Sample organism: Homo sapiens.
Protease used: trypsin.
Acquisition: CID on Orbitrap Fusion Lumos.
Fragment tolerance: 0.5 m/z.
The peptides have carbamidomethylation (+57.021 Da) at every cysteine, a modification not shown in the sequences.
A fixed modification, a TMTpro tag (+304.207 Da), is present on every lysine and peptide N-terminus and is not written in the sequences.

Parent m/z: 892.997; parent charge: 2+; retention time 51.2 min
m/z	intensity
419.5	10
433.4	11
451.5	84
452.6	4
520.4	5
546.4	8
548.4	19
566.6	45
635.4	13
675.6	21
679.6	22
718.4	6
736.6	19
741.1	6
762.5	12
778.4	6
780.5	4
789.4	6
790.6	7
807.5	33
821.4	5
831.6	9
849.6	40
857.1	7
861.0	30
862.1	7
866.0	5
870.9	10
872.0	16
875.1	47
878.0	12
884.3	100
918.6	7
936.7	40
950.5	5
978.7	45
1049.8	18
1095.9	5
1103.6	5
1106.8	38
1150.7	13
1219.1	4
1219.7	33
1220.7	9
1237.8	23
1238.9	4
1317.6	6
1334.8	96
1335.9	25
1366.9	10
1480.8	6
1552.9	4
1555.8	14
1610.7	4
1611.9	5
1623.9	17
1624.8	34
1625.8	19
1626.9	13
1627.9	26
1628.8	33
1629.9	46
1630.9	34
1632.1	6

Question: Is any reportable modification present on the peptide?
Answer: None.

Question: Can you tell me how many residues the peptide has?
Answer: Length: 10 residues.

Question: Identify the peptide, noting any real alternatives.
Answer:
1) NESTIEQIDK | 99%

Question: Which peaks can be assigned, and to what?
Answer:
m/z 451.5: y_1
m/z 566.6: y_2
m/z 679.6: y_3
m/z 807.5: y_4
m/z 936.7: y_5
m/z 1049.8: y_6
m/z 1150.7: y_7
m/z 1237.8: y_8
m/z 1366.9: y_9
m/z 419.5: b_1
m/z 548.4: b_2
m/z 635.4: b_3
m/z 736.6: b_4
m/z 849.6: b_5
m/z 978.7: b_6
m/z 1106.8: b_7
m/z 1219.7: b_8
m/z 1334.8: b_9
m/z 433.4: y_1-H2O
m/z 790.6: y_4-NH3
m/z 918.6: y_5-H2O
m/z 718.4: b_4-H2O
m/z 831.6: b_5-H2O
m/z 520.4: a_2
m/z 884.3: prec-H2O^2+
m/z 452.6: y_1 13C
m/z 1220.7: b_8 13C
m/z 1238.9: y_8 13C
m/z 1335.9: b_9 13C

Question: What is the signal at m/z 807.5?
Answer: The m/z 807.5 peak is y_4, meaning the last 4 residues (QIDK), charge 1+.

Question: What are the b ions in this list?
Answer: b1, b2, b3, b4, b5, b6, b7, b8 and b9.

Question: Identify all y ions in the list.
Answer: y1, y2, y3, y4, y5, y6, y7, y8 and y9.

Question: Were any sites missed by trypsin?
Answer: It has none.